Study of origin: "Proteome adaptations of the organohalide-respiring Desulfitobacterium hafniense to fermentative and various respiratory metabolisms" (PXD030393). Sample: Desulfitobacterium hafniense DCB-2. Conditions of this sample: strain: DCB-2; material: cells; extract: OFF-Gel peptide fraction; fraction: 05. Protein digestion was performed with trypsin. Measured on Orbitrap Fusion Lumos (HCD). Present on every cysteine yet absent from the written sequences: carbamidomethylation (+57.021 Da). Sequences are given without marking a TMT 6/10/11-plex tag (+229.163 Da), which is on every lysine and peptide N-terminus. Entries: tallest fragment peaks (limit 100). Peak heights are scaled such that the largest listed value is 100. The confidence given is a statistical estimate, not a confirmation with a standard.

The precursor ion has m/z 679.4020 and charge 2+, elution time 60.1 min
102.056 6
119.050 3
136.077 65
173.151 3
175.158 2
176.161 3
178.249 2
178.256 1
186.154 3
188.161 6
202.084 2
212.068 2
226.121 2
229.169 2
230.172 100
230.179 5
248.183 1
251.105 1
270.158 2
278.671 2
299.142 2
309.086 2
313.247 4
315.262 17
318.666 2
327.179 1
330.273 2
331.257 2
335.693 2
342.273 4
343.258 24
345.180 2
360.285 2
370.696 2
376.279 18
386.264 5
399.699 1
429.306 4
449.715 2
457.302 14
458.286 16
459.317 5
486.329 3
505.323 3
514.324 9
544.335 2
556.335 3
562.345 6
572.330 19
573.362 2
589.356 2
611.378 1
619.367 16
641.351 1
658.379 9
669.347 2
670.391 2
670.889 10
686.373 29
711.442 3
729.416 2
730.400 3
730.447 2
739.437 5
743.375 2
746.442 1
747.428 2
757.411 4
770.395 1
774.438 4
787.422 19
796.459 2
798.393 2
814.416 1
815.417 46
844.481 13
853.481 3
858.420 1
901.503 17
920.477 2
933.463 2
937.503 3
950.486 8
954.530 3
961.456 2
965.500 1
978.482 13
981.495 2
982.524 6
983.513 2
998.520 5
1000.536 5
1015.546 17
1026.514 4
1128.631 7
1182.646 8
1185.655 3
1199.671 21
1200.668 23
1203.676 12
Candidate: LNGPQGGEK, probability 0.99
PTMs: only the fixed ones; Cleavages seen: 8 of 8; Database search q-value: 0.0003; Organism: Desulfitobacterium hafniense; Order taken from the database: none
Identified fragments: 102.056 [imm(E)] | 230.172 [tag ion] | 315.262 [a1+] | 343.258 [b1+] | 376.279 [y1+] | 429.306 [a2+] | 457.302 [b2+] | 486.329 [a3+] | 505.323 [y2+] | 514.324 [b3+] | 544.335 [y3-H2O+] | 562.345 [y3+] | 611.378 [b4+] | 619.367 [y4+] | 670.391 [precursor-H2O++] | 670.889 [precursor-NH3++] | 711.442 [a5+] | 729.416 [y5-H2O+] | 730.400 [y5-NH3+] | 739.437 [b5+] | 747.428 [y5+] | 796.459 [b6+] | 844.481 [y6+] | 853.481 [b7+] | 901.503 [y7+] | 954.530 [a8+] | 965.500 [b8-NH3+] | 982.524 [b8+] | 998.520 [y8-NH3+] | 1015.546 [y8+]